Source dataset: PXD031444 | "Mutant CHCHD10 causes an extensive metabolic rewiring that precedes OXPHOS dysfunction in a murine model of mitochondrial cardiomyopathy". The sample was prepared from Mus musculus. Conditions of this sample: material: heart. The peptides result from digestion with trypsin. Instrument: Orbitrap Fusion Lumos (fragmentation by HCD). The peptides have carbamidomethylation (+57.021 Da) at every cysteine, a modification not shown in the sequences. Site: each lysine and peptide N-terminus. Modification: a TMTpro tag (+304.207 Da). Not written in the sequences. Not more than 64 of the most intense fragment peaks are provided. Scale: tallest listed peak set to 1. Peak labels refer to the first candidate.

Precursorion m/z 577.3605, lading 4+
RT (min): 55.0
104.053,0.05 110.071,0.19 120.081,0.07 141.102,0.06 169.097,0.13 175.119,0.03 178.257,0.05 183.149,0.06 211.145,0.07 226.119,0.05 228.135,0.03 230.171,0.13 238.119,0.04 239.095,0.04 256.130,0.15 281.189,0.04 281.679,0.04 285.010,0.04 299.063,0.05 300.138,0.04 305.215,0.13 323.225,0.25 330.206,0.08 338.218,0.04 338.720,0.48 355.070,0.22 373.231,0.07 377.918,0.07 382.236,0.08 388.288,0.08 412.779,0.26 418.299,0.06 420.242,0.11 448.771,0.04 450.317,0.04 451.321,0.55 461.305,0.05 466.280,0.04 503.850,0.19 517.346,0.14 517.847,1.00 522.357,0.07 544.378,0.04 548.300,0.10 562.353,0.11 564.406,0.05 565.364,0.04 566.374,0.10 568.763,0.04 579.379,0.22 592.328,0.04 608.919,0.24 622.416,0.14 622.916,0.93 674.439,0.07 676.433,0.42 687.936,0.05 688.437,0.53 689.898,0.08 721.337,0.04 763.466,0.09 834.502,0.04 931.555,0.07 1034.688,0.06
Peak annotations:
104.053 immonium M
141.102 int(PA-CO)
169.097 int(PA)
183.149 int(PI-CO)
211.145 int(PI)
226.119 int(PQ)
238.119 int(PAS-H2O)
256.130 int(PAS)
281.679 y2-NH3^2+
300.138 int(MPA)
305.215 whole tag
330.206 y3-NH3^2+
338.720 y3^2+
373.231 y4-H2O^2+
382.236 y4^2+
412.779 b2^2+
451.321 y1
461.305 b3^2+
466.280 y6^2+
517.847 b4^2+
562.353 y2-NH3
566.374 b5^2+
579.379 y2
622.916 b6^2+
676.433 y3
688.437 b7^2+
763.466 y4
834.502 y5
931.555 y6
1034.688 b4
First choice: SKPIPIMPASPQK
Conf.: very high, 99%
Other candidates: none in contention
Modified residues: only the fixed ones; Chemical formula: C87[13C]21H183N19[15N]6O26S; Theoretical neutral mass: 2305.4013 Da; Precursor error: +5.0 ppm; Bonds covered: 11 of 12; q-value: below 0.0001; Source protein: Dynamin-1-like protein (Dnm1l, Q8K1M6); Protein positions: 607-619; Measured neutral mass: 2305.413 Da